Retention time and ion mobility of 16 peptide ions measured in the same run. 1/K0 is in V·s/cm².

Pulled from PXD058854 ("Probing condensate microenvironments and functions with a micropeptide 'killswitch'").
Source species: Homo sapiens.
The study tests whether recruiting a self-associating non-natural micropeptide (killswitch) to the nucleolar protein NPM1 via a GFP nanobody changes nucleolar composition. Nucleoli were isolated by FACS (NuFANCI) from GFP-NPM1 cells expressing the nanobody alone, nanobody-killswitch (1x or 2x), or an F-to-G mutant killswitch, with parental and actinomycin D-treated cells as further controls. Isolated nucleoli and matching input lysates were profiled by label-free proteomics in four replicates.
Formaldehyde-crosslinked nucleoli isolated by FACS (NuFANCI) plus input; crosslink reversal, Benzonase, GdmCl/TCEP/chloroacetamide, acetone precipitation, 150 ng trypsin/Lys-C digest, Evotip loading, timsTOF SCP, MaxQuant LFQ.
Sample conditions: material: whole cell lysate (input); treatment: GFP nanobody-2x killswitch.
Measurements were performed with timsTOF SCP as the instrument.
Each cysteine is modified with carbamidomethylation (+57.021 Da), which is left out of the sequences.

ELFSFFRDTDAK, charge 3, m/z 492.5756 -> 1/K0 0.800, RT 43.4 min
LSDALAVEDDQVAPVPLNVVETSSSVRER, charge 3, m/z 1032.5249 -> 1/K0 1.084, RT 46.5 min
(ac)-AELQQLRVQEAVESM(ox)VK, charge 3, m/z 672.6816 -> 1/K0 0.906, RT 51.8 min
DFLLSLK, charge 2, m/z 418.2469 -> 1/K0 0.769, RT 44.4 min
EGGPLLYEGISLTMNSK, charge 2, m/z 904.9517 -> 1/K0 1.142, RT 48.5 min
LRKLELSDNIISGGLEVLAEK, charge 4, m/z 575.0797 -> 1/K0 0.889, RT 50.3 min
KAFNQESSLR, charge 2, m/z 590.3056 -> 1/K0 0.919, RT 21.9 min
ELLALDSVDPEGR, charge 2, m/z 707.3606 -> 1/K0 1.000, RT 40.3 min
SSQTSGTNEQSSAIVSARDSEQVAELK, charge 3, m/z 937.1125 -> 1/K0 1.136, RT 28.2 min
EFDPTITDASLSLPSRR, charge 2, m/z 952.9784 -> 1/K0 1.143, RT 39.1 min
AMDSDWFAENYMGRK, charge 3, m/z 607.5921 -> 1/K0 0.871, RT 38.8 min
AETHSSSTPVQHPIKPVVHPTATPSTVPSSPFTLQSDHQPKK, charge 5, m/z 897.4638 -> 1/K0 1.156, RT 29.0 min
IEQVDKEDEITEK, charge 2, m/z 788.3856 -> 1/K0 1.029, RT 16.5 min
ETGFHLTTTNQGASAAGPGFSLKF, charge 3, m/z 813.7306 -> 1/K0 0.945, RT 46.5 min
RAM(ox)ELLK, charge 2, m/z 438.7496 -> 1/K0 0.820, RT 19.3 min
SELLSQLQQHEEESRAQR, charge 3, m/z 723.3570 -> 1/K0 0.964, RT 26.8 min